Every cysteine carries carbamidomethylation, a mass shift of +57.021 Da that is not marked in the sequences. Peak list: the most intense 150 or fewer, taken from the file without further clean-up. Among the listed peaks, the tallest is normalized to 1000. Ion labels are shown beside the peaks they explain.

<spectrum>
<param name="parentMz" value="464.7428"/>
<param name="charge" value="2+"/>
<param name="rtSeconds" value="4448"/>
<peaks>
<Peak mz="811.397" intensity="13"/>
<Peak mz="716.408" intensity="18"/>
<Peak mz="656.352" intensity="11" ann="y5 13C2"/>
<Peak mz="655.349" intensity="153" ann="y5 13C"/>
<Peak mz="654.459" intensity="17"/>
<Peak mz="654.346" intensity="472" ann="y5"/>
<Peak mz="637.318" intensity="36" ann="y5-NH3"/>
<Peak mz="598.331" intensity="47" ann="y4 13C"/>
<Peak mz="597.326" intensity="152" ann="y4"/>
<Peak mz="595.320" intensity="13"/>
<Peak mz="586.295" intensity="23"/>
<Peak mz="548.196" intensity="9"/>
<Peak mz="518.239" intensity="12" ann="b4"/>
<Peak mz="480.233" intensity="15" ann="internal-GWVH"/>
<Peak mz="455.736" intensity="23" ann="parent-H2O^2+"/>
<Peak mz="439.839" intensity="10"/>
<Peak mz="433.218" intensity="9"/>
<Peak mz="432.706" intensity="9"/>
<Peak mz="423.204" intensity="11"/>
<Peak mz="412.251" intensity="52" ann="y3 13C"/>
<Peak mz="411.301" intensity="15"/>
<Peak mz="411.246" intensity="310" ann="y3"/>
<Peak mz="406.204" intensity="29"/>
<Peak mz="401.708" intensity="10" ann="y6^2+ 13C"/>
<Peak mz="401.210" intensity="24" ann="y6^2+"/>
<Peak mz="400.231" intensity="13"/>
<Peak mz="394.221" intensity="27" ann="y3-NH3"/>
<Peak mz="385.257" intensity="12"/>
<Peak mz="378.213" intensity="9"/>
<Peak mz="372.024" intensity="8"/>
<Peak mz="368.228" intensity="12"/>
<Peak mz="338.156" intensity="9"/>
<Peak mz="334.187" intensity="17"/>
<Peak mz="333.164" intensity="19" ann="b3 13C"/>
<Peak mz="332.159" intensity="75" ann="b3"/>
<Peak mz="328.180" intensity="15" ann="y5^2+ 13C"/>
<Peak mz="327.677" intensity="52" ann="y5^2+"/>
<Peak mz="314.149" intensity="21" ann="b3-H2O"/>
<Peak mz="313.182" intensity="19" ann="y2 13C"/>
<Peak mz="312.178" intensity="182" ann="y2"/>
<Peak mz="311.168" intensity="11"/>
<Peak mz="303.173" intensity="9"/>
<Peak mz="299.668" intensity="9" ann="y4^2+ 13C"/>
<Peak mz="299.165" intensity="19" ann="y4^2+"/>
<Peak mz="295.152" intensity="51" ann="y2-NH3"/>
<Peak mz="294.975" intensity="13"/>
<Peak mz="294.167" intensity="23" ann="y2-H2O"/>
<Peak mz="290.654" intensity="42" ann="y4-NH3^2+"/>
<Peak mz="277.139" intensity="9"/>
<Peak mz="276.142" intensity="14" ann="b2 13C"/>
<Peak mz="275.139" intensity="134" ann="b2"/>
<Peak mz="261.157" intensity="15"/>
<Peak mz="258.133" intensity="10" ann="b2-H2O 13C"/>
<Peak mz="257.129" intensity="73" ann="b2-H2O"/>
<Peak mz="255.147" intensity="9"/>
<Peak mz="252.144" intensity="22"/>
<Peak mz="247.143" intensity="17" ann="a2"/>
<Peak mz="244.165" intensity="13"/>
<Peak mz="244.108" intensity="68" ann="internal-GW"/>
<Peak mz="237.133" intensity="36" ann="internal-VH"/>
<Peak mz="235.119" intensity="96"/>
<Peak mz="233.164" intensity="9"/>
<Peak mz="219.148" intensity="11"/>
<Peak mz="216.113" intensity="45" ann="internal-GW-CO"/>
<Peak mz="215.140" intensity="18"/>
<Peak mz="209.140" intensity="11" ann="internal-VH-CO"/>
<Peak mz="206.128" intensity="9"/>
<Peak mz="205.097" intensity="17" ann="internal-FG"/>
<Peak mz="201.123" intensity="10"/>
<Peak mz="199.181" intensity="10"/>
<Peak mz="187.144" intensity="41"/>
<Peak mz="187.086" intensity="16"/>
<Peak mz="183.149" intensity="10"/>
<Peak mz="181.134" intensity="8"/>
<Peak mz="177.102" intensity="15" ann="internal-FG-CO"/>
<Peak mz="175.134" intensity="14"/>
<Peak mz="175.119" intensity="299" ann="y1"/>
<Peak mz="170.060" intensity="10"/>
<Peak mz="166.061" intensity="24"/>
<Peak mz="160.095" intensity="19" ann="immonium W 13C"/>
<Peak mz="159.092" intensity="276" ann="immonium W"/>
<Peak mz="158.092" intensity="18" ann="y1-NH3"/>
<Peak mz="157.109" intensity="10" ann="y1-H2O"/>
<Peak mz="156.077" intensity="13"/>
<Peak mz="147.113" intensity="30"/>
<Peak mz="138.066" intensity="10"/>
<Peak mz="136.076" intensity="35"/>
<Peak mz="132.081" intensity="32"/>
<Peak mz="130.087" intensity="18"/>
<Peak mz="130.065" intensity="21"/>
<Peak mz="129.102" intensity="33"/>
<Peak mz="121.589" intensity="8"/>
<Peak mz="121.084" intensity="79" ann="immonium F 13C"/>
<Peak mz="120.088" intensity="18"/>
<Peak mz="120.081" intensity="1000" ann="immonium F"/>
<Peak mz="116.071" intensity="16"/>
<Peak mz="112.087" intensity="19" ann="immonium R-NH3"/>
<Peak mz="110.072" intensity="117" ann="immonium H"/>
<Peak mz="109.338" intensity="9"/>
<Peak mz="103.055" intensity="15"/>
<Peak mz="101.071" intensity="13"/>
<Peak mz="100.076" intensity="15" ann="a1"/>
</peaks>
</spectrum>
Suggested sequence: [Formyl]-VFGWVHR
Est. probability: 85%
Could also be: none found
PTMs: formylation on the N-terminus; Elemental formula: C45H61N13O9; Theoretical neutral mass: 927.4715 Da; Precursor mass error: -0.5 ppm; Explained intensity: 82%; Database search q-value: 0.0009; Protein: Asparagine--tRNA ligase, cytoplasmic (NARS1, O43776); Location: 130-136; Species: Homo sapiens; Measured neutral mass: 927.471 Da; Order not shown by the fragments: none

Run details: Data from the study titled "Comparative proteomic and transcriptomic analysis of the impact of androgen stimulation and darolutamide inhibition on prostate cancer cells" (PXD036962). Sample species: Homo sapiens. Sample conditions: strain: VCaP; material: prostate cancer cell line. Protease used: trypsin. Instrument and fragmentation method: Q Exactive Plus, HCD.